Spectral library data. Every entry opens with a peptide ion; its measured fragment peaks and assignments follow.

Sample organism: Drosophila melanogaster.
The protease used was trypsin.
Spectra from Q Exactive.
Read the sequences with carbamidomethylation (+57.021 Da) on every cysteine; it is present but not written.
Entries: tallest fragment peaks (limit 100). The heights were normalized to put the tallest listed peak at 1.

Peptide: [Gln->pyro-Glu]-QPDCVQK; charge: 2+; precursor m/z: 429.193
101.071  0.017 Imm-Q
109.029  0.020
127.039  0.027
129.065  0.015
129.102  0.168 y1-H2O
130.087  0.178 y1-NH3
130.701  0.011
131.118  0.136
133.043  0.032 Imm-C(cam)
133.060  0.078
136.076  0.021
141.102  0.010
143.082  0.015
143.118  0.156
145.049  0.019
147.113  0.210 y1
171.076  0.023
171.113  0.056
173.128  0.078
175.118  0.021
181.097  0.165 a2
185.056  0.017
185.164  0.018
201.123  0.082
208.096  0.015
209.092  0.235 b2
211.107  0.016
211.727  0.012
215.139  0.019
225.123  0.032
228.133  0.052
240.133  0.023
242.149  0.092
257.160  0.114 y2-H2O
258.144  0.234 y2-NH3
275.171  0.127 y2
276.064  0.064
279.156  0.024
300.118  0.027
324.118  0.032 b3
338.189  0.021
339.202  0.048
341.145  0.034
345.224  0.074
364.212  0.072
374.240  0.133 y3
393.140  0.095
396.745  0.025
403.271  0.013
425.240  0.015
448.726  0.025
456.153  0.025 a4
464.214  0.027
479.768  0.017
484.149  0.032 b4
487.323  0.035
493.207  0.018
534.269  0.042 y4
540.767  0.018
557.304  0.113
599.314  0.024
616.364  0.061
617.370  0.138
632.270  0.033 y5-NH3
643.261  0.027
649.296  0.090 y5
656.367  0.066
675.384  0.048
727.405  0.037
728.394  0.094
745.431  0.035
788.424  1.000
812.420  0.031
Posterior probability: 99%

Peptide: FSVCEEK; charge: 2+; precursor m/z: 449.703
102.054  0.020 Imm-E
110.072  0.266
117.103  0.010
120.081  1.000 Imm-F
129.102  0.174 y1-H2O
130.087  0.067 y1-NH3
133.043  0.040 Imm-C(cam)
136.076  0.052
138.066  0.011
147.113  0.130 y1
159.113  0.022 int. SV-CO
162.091  0.067
167.056  0.012
173.129  0.021
175.119  0.045
187.108  0.026 int. SV
201.123  0.013
205.101  0.066
207.113  0.225 a2
216.135  0.035
217.097  0.035 b2-H2O
225.098  0.072
234.145  0.152
235.107  0.093 b2
240.136  0.017
258.145  0.041 y2-H2O
260.106  0.013 int. VC
262.087  0.013 int. CE-CO
276.155  0.068 y2
290.080  0.065 int. CE
312.732  0.011
316.151  0.022
361.024  0.025
385.241  0.025
387.188  0.051 y3-H2O
401.110  0.017 int. CEE-H2O
405.195  0.017 y3
416.219  0.017
417.262  0.014
419.122  0.052 int. CEE
435.198  0.017
440.746  0.013
441.248  0.099
447.299  0.012
453.211  0.068
548.214  0.016
552.277  0.124
565.228  0.275 y4
648.348  0.022
664.297  0.155 y5
665.299  0.246
675.408  0.022
723.046  0.046
725.038  0.107
734.318  0.018
751.327  0.427 y6
752.203  0.011
761.426  0.031
762.311  0.022
762.441  0.093
Posterior probability: 99%

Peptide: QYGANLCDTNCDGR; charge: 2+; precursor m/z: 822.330
101.071  0.041 a1
104.053  0.109
129.066  0.035 int. GA
129.102  0.160
130.086  0.020
133.043  0.027 Imm-C(cam)
136.076  0.092 Imm-Y
147.113  0.053
149.074  0.056
157.997  0.019
198.087  0.053
200.139  0.053
202.085  0.026
221.092  0.024 int. YG
226.154  0.120
232.140  0.338 y2
239.925  0.026
243.082  0.042
243.109  0.157 int. GAN
244.165  0.934
246.124  0.108
247.107  0.204
260.107  0.154
264.134  0.329 a2
274.120  0.047 b2-H2O
275.102  0.131 b2-NH3
292.129  0.095 b2
331.141  0.132 b3-H2O
332.124  0.125 b3-NH3
347.169  0.049 y3
349.150  0.085 b3
355.197  0.027
375.165  0.097
402.176  0.057 b4-H2O
403.162  0.089 b4-NH3
460.184  0.048
470.226  0.049
472.186  0.028
499.197  0.046
507.200  0.094 y4
516.219  0.040 b5-H2O
517.204  0.138 b5-NH3
560.288  0.032
598.317  0.036
621.236  0.149 y5
630.292  0.317 b6-NH3
711.380  0.086
713.377  0.218
722.288  0.377 y6
803.390  0.068
804.818  0.058
805.309  0.099
812.923  0.013
813.324  0.365 precursor-H2O²⁺
813.827  0.850 precursor-NH3²⁺
820.290  0.036 y7-NH3
837.323  0.280 y7
838.315  0.150
956.527  0.075
997.345  1.000 y8
1033.016  0.040
1069.595  0.112
1110.431  0.243 y9
1224.457  0.154 y10
1225.478  0.235
1296.485  0.054
1352.535  0.360 y12
1380.676  0.048
1382.746  0.054
1395.532  0.067
1397.715  0.047
1398.713  0.716
1623.834  0.124
1659.434  0.043
Posterior probability: 99%

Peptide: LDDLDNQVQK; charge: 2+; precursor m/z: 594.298
106.934  0.039
120.081  0.050
129.102  0.214 y1-H2O
130.086  0.103 y1-NH3
147.113  0.265 y1
152.256  0.041
167.055  0.085
183.112  0.203
188.403  0.040
190.219  0.039
201.123  0.348 a2
228.132  0.046 int. QV
229.119  0.317 b2
239.094  0.338
244.164  0.075
257.162  0.081
258.144  0.185 y2-NH3
275.172  0.116 y2
285.010  0.442
286.009  0.256
299.061  0.340
301.058  0.054
303.021  0.044
330.610  0.052
344.145  0.545 b3
355.070  0.566
357.068  0.478
373.077  0.093
374.239  0.076 y3
411.222  0.072
443.756  0.066
562.262  0.098
562.761  0.250
616.338  0.137 y5
645.246  0.065
685.312  0.064
711.132  1.000
731.365  0.677 y6
802.017  0.087
844.444  0.184 y7
959.473  0.415 y8
973.427  0.095
1074.496  0.228 y9
Posterior probability: 99%

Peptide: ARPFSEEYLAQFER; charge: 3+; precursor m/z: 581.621
101.070  0.075 Imm-Q
102.056  0.134 Imm-E
110.072  0.032
116.071  0.031
120.081  0.426 Imm-F
130.086  0.038
133.043  0.156
136.076  0.596 Imm-Y
147.112  0.056
157.134  0.069 int. LA-CO
158.093  0.027 y1-NH3
159.077  0.030
171.149  0.039
173.129  0.026
175.119  0.324 y1
183.113  0.041
185.129  0.042 int. LA
186.088  0.032
200.103  0.043 int. AQ
201.123  0.058
203.103  0.062
211.120  0.030 b2-NH3
217.133  0.038
219.148  0.027
229.118  0.070
231.098  0.099
249.159  0.053
254.151  0.031
257.197  0.037
269.126  0.026
276.065  0.101
300.081  0.026
305.161  0.027
312.129  0.044
322.187  0.057
379.142  0.033
391.091  0.043
398.675  0.032
409.697  0.032
433.214  0.034 y3-H2O
447.151  0.070
450.244  0.112
451.229  0.240 y3
477.229  0.029
490.726  0.029 b8²⁺
493.186  0.027
494.170  0.041
504.173  0.082
521.284  0.511
538.160  0.050
562.263  0.101 y4-NH3
579.285  0.245 y4
586.368  0.087
607.318  0.033
609.198  0.043
619.289  0.027
636.310  0.688
638.538  0.029
646.352  0.049
650.326  0.844 y5
651.241  0.131
652.330  0.042
660.343  0.030 a6
678.237  0.027
685.432  0.137
688.337  0.181 b6
706.207  0.027
722.280  0.037
749.848  0.044 y12-NH3²⁺
763.414  0.187 y6
764.407  0.265
779.305  0.028
784.497  0.034
789.394  0.051 a7
796.340  1.000
806.317  0.037
817.385  0.700 b7
836.332  0.162
861.478  0.053
877.439  0.035
896.945  0.026
909.419  0.061
926.467  0.136 y7
931.563  0.050
949.400  0.037
952.452  0.118 a8
980.447  0.209 b8
981.447  0.514
1005.468  0.033
1006.422  0.034
1012.464  0.030
1023.463  0.046
1065.534  0.033 a9
1084.182  0.032
1093.535  0.050 b9
1219.246  0.033
1222.321  0.035
1476.062  0.041
1518.712  0.049
1571.366  0.044
Posterior probability: 95%
Runners-up: ARPFSEEYLAQEFR: 5%

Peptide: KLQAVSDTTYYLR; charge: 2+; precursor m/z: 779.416
101.072  0.023 Imm-Q
101.108  0.016 a1
102.611  0.014
105.088  0.016
114.796  0.015
129.102  0.149
155.241  0.014
175.119  0.052 y1
200.102  0.021
242.187  0.022 b2
242.329  0.019
268.902  0.018
324.943  0.017
325.216  0.022
352.235  0.026 b3-H2O
406.246  0.020
406.378  0.019
487.932  0.025
499.953  0.019
540.348  0.042 b5
816.427  0.043 y6
931.450  0.046 y7
1018.490  0.260 y8
1117.543  0.113 y9
1188.566  0.144
1316.625  0.089 y11
1429.727  0.037 y12
1557.826  1.000 precursor
Posterior probability: 99%